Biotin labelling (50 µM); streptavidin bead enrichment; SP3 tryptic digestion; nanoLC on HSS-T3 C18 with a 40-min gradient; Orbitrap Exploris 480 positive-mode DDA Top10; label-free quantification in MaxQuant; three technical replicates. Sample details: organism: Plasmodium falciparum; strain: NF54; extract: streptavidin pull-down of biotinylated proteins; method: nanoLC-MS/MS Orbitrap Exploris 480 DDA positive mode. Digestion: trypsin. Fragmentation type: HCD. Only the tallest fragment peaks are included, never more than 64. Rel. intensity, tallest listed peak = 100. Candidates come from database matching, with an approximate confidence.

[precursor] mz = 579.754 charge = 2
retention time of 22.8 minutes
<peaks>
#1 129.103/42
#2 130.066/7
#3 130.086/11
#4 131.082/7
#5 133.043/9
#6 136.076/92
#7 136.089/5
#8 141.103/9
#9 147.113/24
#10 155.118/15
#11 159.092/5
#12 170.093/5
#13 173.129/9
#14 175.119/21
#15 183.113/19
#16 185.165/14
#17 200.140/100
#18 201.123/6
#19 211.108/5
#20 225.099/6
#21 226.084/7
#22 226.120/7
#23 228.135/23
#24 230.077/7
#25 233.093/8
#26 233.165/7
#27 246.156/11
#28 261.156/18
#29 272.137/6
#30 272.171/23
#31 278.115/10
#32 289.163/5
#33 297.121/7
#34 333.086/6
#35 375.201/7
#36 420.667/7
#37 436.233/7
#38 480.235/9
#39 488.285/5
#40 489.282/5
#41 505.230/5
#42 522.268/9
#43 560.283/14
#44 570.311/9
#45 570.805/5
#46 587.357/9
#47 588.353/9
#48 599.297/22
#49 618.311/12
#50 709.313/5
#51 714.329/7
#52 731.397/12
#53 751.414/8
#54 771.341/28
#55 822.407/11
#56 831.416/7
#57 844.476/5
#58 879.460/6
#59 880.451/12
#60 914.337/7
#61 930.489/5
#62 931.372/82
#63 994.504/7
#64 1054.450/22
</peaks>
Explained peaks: 133.043 is immonium C(cam); 136.076 is immonium Y; 175.119 is y1; 200.140 is a2; 211.108 is b2-NH3; 228.135 is b2; 272.137 is y2-NH3; 289.163 is y2; 333.086 is int. C[Carbamidomethyl]GD; 436.233 is y3; 599.297 is y4; 714.329 is y5; 771.341 is y6; 914.337 is y7-NH3; 931.372 is y7
Peptide call: NIC[Carbamidomethyl]GDYFNR (99%)
Modified residues: carbamidomethylation on C3
Monoisotopic mass: 1157.4924 Da
Explained intensity: 46%
Cleavages seen: 7 of 8
Precursor neutral mass: 1157.493 Da
Residues whose order the peaks leave open: N1-I2